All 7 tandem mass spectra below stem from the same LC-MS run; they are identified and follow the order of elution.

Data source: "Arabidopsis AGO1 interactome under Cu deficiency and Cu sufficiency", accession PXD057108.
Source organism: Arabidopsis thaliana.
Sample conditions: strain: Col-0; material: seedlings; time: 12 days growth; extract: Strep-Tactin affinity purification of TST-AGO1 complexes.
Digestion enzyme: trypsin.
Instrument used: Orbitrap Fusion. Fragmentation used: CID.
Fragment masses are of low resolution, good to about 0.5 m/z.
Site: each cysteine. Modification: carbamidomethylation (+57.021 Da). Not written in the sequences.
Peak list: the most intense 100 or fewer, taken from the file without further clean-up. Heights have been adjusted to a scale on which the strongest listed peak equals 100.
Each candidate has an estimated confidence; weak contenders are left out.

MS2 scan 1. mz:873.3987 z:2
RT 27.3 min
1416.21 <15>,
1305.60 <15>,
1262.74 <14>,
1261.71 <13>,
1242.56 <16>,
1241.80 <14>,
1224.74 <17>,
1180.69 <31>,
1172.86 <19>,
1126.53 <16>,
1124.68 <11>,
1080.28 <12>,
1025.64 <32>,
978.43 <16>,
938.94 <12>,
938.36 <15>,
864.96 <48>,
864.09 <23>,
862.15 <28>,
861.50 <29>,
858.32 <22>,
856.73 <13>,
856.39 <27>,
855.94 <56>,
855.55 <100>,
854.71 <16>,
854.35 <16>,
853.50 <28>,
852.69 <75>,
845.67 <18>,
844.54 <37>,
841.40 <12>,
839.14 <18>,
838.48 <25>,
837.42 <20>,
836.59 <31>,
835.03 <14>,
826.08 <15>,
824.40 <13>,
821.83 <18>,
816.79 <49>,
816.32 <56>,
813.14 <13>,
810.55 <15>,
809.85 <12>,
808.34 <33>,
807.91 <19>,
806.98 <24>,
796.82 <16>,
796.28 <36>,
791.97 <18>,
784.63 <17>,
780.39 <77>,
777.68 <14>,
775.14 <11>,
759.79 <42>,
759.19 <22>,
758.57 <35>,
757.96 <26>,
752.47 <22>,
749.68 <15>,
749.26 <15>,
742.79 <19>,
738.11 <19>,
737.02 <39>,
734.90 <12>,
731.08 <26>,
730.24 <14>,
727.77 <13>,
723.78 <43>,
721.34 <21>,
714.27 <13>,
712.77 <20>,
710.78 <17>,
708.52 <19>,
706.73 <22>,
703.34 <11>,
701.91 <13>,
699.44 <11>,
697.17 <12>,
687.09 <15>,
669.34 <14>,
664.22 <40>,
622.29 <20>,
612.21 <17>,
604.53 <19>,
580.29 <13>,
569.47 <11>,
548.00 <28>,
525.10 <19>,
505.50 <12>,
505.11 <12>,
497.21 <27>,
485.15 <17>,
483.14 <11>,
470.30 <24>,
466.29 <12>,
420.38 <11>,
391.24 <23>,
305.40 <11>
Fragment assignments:
b6+ 485.15
y5+ 505.11
b7+ 622.29
b8-H2O+ 703.34
y14++ 708.52
b8+ 721.34
y15++ 737.02
y16++ 780.39
b9+ 808.34
y8+ 824.40
y9+ 938.36
y10+ 1025.64
y11+ 1124.68
b12+ 1126.53
y12+ 1261.71
Possible peptides:
#1 GESGPGHVSNFGDSATAR (prob. 0.99)
Neutral mass: 1744.783 Da

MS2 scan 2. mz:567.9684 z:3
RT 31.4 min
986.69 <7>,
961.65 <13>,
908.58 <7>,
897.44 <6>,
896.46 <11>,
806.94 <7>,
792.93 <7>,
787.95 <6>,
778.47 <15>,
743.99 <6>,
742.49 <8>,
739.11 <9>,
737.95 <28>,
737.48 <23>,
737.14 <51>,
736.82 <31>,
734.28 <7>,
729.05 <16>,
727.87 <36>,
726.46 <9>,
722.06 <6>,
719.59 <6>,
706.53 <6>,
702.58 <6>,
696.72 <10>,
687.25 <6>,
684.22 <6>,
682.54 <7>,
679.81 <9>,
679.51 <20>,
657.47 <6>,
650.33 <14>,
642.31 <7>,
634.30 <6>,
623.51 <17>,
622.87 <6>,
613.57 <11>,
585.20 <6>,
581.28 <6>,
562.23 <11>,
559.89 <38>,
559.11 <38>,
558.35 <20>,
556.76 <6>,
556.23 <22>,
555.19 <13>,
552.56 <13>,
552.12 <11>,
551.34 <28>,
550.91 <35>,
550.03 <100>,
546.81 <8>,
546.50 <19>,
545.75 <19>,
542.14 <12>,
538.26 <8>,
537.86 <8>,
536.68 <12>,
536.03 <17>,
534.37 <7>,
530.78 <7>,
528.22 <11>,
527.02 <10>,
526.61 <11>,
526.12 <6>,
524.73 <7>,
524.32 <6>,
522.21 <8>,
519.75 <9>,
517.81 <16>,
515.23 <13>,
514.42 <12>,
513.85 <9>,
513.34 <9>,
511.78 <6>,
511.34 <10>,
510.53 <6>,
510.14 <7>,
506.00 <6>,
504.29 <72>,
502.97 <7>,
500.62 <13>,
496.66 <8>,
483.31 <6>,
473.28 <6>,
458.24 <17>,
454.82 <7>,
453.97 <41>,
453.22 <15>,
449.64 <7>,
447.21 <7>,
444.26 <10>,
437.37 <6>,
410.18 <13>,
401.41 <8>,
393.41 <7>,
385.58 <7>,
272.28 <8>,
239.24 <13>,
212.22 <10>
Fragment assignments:
b2-H2O+ 212.22
b4+ or b9++ 458.24
b5-H2O+ 511.34
b10++ 527.02
y10++ 530.78
p-H2O+++ 562.23
y12++ 622.87
b6+ 642.31
y6+ 650.33
y13++ 679.51
y14++ 737.14
b15++ 778.47
Possible peptides:
#1 TKDIALVSSHSAVMDK (prob. 0.98)
Neutral mass: 1700.883 Da

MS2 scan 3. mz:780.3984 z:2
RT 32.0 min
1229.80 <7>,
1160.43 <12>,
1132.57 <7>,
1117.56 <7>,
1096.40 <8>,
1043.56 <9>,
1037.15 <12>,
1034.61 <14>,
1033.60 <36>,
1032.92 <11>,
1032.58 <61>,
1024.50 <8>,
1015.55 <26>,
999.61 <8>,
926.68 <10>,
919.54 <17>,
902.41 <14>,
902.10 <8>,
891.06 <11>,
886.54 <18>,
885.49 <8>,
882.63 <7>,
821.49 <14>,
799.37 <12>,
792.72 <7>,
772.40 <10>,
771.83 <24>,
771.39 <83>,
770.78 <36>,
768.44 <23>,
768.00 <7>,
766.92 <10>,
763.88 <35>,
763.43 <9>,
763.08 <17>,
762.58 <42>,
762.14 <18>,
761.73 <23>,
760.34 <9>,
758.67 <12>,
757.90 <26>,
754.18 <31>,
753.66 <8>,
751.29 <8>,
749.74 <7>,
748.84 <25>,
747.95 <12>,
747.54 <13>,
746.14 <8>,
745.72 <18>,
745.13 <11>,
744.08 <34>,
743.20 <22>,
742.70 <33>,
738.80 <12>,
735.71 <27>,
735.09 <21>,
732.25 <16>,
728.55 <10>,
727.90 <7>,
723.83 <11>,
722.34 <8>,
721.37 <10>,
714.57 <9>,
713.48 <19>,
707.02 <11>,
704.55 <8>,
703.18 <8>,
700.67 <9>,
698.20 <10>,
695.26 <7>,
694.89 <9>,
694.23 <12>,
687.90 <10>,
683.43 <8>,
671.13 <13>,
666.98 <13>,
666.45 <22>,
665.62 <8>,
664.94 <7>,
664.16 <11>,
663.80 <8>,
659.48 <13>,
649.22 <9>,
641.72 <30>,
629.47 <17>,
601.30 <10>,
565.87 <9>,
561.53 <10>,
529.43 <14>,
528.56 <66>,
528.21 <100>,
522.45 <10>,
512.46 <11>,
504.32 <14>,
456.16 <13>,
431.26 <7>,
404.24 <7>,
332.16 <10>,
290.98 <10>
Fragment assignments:
y3+ 332.16
y4+ 431.26
y5+ 528.21
p-H2O++ 771.39
y8+ 799.37
y9+ 886.54
b9-NH3+ 902.41
b9+ 919.54
b10-NH3+ or y10-H2O+ 1015.55
b10+ 1032.58
y10+ 1033.60
y10+ 13C 1034.61
y11+ 1132.57
y12-NH3+ 1229.80
Possible peptides:
#1 NAQNVM[+15.9949]SSALPVNAK (prob. 0.99)
Neutral mass: 1558.782 Da

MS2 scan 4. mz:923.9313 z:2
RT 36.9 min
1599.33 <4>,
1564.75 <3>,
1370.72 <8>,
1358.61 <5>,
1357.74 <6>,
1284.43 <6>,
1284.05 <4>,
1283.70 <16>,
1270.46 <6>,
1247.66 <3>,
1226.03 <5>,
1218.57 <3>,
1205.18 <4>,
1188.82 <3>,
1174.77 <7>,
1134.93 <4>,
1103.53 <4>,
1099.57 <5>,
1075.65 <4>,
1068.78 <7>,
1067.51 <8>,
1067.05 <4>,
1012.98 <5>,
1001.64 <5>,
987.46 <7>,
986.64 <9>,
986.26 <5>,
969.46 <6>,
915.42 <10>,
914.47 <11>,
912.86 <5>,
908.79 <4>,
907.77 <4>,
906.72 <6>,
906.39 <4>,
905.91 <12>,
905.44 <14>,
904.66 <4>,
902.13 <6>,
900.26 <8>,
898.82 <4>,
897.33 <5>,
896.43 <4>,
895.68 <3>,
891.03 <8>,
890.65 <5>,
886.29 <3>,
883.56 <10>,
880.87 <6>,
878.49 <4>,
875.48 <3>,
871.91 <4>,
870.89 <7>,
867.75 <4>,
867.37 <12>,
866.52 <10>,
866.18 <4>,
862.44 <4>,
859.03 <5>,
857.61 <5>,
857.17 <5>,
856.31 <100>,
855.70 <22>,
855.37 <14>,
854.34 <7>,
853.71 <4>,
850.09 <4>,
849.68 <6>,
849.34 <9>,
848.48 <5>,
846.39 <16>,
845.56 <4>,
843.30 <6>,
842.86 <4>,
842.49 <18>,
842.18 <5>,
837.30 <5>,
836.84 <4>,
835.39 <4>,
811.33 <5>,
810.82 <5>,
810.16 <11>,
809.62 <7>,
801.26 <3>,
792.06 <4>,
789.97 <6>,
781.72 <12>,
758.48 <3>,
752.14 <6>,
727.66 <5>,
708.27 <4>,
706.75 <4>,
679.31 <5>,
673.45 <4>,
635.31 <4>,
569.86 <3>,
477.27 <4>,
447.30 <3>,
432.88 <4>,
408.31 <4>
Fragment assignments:
y4+ 477.27
b8-H2O+ 673.45
y16++ 781.72
y7+ 842.49
y9-NH3+ 969.46
y9+ 986.64
y10+ 1099.57
y14+ 1357.74
y14+ 13C 1358.61
b15+ 1370.72
Possible peptides:
#1 GVEGFSGGGIGSPMHQSSR (prob. 0.99)
Neutral mass: 1845.848 Da

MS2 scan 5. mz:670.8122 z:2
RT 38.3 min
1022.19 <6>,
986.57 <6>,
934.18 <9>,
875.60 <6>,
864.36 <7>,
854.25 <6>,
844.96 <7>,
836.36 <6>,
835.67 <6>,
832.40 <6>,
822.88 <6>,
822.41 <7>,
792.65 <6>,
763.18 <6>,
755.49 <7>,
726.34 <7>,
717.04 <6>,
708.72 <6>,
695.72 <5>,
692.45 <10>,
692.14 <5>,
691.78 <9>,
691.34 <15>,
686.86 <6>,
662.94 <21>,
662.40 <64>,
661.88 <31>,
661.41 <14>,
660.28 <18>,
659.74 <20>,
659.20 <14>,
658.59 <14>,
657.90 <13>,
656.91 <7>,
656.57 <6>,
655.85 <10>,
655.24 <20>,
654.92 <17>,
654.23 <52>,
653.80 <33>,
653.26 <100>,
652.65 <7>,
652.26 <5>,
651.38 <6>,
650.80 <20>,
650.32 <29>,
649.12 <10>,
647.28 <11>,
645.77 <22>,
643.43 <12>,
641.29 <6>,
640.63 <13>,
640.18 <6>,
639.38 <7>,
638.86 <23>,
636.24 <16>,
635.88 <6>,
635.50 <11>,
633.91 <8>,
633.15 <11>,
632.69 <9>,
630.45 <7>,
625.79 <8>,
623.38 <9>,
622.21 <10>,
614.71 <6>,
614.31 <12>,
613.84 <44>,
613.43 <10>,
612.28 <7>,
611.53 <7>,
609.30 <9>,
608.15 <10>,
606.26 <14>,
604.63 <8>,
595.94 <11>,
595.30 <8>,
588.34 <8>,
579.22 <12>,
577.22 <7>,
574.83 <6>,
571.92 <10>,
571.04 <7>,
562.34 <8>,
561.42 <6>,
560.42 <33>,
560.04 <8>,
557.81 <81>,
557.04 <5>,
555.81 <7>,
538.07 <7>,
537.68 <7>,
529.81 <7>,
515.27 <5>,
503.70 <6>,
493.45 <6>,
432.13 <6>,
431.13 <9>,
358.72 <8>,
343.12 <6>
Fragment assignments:
y5+ 560.42
y5+ 13C 561.42
b6+ 650.32
p-H2O++ 661.88
y6+ 691.34
b8-H2O+ 864.36
y8+ 875.60
Possible peptides:
#1 CASM[+15.9949]AIMTLNGR (prob. 0.90)
Neutral mass: 1339.610 Da

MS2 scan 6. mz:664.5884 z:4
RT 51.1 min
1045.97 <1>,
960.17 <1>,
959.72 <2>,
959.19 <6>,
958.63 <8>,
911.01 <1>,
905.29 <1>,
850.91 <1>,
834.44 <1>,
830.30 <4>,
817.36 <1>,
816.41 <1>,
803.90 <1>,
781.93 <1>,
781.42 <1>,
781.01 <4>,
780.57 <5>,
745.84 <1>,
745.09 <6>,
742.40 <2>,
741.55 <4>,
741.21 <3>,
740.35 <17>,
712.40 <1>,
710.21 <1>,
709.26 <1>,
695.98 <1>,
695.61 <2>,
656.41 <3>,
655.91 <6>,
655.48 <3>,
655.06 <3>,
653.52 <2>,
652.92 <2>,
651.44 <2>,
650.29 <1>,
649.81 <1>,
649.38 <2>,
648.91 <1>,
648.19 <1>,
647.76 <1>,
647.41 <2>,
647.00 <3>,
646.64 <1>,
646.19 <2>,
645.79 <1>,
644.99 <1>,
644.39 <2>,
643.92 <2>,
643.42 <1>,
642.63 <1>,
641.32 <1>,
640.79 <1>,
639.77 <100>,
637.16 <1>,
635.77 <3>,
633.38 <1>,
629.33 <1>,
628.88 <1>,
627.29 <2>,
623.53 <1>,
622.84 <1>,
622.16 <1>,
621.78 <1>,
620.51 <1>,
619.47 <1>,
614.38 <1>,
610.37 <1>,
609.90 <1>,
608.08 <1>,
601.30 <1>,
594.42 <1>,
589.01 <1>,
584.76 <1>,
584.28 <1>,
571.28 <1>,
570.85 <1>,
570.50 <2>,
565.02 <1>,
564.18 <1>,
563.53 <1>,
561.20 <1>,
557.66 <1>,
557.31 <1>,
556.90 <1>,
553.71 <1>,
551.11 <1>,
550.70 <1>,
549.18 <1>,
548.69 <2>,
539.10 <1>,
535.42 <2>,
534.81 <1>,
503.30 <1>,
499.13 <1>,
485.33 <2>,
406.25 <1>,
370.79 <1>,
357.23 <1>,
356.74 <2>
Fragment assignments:
b6+ 627.29
y17+++ 639.77
b7+ 740.35
b7+ 13C 741.21
y13++ 745.09
y14++ 780.57
y15++ 830.30
y17++ 958.63
Possible peptides:
#1 TAHEMGIPCVAVYSTIDKDALHVK (prob. 0.90)
Neutral mass: 2654.324 Da

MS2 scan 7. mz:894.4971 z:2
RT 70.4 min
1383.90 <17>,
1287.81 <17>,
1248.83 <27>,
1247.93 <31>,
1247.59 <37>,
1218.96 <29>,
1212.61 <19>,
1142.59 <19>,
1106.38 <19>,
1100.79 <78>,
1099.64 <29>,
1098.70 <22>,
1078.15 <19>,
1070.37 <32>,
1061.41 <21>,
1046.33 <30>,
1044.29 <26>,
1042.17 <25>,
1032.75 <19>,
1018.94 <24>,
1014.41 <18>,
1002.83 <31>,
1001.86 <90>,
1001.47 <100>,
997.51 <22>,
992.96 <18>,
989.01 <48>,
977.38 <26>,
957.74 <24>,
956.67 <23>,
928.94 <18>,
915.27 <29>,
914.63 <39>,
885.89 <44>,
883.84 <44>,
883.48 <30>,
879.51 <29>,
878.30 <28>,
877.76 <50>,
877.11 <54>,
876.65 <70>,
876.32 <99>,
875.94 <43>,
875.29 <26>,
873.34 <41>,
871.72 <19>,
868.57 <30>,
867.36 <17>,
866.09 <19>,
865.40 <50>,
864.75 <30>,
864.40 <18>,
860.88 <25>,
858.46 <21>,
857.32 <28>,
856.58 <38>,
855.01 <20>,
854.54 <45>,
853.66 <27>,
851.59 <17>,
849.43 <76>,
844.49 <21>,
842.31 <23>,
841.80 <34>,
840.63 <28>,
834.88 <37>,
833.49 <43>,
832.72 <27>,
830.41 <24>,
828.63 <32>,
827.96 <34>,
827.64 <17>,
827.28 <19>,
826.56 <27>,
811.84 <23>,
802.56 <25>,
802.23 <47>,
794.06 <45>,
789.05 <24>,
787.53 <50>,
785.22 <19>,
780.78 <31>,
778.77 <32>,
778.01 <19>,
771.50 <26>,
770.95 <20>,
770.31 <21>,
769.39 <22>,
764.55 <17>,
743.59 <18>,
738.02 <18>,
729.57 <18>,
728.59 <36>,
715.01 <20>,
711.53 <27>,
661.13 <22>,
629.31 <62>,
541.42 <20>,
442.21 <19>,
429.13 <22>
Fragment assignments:
b5+ 541.42
y5+ 629.31
y6-NH3+ 711.53
y6+ 728.59
y6+ 13C 729.57
b7-H2O+ 769.39
b7+ 787.53
y13++ 802.56
p-H2O++ 885.89
y7+ 914.63
y8+ 1001.47
y9+ 1100.79
b10-NH3+ 1142.59
y10+ 1247.59
b11+ 1287.81
Possible peptides:
#1 ALNNQFVSWVQLQLK (prob. 0.99)
Neutral mass: 1786.980 Da